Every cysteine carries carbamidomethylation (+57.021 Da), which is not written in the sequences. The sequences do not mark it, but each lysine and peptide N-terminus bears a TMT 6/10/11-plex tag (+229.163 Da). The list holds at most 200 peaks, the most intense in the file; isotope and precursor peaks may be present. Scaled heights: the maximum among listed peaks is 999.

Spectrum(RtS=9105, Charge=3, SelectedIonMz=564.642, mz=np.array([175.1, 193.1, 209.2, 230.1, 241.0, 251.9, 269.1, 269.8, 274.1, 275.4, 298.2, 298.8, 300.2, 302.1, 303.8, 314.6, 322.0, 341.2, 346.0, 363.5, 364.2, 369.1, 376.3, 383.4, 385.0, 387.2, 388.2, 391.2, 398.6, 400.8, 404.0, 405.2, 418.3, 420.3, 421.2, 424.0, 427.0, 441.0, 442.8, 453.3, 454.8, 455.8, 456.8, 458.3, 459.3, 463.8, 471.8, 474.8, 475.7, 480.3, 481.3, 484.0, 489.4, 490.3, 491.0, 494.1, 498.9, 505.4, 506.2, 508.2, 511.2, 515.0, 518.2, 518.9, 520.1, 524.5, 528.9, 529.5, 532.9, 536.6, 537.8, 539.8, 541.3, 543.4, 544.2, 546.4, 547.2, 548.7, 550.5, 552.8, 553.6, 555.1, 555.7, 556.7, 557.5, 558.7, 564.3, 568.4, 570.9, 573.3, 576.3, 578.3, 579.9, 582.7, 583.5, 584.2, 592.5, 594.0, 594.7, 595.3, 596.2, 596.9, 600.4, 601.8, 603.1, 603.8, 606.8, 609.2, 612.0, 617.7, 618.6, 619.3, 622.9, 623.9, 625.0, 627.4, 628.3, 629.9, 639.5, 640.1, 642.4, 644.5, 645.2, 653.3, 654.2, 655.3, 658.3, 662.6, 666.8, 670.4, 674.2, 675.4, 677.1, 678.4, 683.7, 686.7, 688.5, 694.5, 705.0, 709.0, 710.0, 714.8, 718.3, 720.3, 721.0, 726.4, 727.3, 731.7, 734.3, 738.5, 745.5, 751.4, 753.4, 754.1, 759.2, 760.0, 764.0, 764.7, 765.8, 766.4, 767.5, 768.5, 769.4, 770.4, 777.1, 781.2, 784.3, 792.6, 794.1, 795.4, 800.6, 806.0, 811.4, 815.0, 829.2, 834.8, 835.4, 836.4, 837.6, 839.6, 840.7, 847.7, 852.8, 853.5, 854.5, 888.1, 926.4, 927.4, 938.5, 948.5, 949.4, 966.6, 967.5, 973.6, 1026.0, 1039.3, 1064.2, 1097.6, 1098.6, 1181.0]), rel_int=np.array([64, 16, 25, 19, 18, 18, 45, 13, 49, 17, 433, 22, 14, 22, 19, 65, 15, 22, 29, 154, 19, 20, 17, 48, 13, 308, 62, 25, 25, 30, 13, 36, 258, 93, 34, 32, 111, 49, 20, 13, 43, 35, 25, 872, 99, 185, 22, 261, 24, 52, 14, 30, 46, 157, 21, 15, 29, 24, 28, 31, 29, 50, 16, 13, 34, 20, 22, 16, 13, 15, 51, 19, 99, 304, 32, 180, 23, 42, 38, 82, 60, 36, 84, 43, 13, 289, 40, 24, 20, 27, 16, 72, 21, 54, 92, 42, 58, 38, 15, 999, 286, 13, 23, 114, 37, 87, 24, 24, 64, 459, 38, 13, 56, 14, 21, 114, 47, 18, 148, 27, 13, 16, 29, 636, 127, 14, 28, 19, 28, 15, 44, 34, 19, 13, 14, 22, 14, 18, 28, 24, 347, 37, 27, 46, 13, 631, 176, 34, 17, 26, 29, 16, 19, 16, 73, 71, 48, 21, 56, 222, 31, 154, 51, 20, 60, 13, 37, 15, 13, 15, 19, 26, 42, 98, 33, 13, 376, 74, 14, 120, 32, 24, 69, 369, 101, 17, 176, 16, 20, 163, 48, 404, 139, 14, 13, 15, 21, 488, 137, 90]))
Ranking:
- MEYLSLMHAIVR, probability 99%
Modified residues: only the fixed ones
Chemical formula: C73[13C]4H127N18[15N]O19S2
Monoisotopic mass: 1690.9102 Da
Bonds covered: 9 of 11
Observed mass: 1690.904 Da
Marked peaks:
  175.1 y1+
  274.1 y2+
  298.2 y5++
  363.5 y6++
  387.2 y3+
  388.2 y3+ iso1
  420.3 y7++
  458.3 y4+
  459.3 y4+ iso1
  463.8 y8++
  474.8 b6-H2O++
  490.3 b2+
  558.7 p-H2O+++
  595.3 y5+
  596.2 y5+ iso1
  601.8 y10++
  617.7 b8++
  653.3 b3+ or b9++
  710.0 b10++
  726.4 y6+
  727.3 y6+ iso1
  766.4 b4+
  767.5 b4+ iso1
  835.4 b5-H2O+
  836.4 b5-H2O+ iso1
  839.6 y7+
  840.7 y7+ iso1
  853.5 b5+
  854.5 b5+ iso1
  926.4 y8+
  927.4 y8+ iso1
  948.5 b6-H2O+
  949.4 b6-H2O+ iso1
  966.6 b6+
  967.5 b6+ iso1
  1097.6 b7+
  1098.6 b7+ iso1

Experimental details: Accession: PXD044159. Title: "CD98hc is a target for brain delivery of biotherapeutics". The sample was sourced from Homo sapiens. The protein sample was treated with trypsin for digestion. Which instrument and fragmentation? Orbitrap Fusion and CID. Fragment masses are of low resolution, good to about 0.5 m/z.